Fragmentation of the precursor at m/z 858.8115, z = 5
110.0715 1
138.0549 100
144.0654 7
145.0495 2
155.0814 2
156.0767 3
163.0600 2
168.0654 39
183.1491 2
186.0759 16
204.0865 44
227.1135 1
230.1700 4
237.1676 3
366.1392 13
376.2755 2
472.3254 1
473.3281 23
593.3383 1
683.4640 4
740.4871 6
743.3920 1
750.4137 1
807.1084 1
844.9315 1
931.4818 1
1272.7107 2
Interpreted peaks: no ion series assigned
Potential peptides: unassigned

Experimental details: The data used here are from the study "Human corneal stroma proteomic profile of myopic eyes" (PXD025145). Species sampled: Homo sapiens. Cross-sectional case-control study comparing the corneal stroma proteome of eyes with low versus high myopia, using lenticules removed during small incision lenticule extraction surgery. Nine eyes per group were pooled into three mixtures per group, labelled with TMT and analysed together in one multiplex split into fractions; key proteins were validated by PRM. Enzyme: trypsin. The spectra come from Q Exactive, and fragmentation was by HCD.